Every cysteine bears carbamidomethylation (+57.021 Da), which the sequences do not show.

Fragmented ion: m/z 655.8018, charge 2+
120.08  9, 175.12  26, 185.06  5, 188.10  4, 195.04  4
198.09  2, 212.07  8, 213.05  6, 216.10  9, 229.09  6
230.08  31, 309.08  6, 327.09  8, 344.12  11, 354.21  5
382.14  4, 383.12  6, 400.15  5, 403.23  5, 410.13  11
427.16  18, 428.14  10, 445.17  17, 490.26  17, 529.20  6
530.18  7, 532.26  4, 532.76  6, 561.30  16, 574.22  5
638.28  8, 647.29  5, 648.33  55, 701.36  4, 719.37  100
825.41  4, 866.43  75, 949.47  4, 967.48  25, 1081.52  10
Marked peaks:
m/z 719.37: y7
m/z 866.43: y8
m/z 648.33: y6
m/z 230.08: b2
m/z 175.12: y1
m/z 967.48: y9
m/z 427.16: b4-H2O
m/z 445.17: b4
m/z 490.26: y4
m/z 561.30: y5
m/z 344.12: b3
m/z 428.14: b4-NH3
m/z 1081.52: y10
m/z 216.10: internal NT
m/z 120.08: imm. F
m/z 212.07: b2-H2O
m/z 327.09: b3-NH3
m/z 532.76: y10-NH3^2
m/z 213.05: b2-NH3
m/z 229.09: internal NN
m/z 403.23: y3
m/z 647.29: prec-NH3^2
m/z 574.22: b5-H2O
m/z 188.10: internal NT-CO
m/z 949.47: y9-H2O
m/z 701.36: y7-H2O
m/z 532.26: y10-H2O^2
m/z 198.09: internal NT-H2O
Proposed peptides: {"DNNTFASASLDR": "very strong, 99%"}
Mods: none; Molecular formula: C53H83N17O22; Calculated monoisotopic mass: 1309.5899 Da; Error: -0.6 ppm; From protein: Coatomer subunit beta' (NEZAVI_LOCUS5957, A0A9P0ML86); Position in protein: 154-165; Species: Nezara viridula; Observed mass: 1309.589 Da

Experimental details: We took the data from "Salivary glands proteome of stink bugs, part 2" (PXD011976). Species sampled: Nezara viridula. The sample: material: salivary glands; sex and stage: mature female; extract: soluble protein extract, trypsin digest. Peptides were produced with trypsin as the protease. The instrument used was Q Exactive Plus.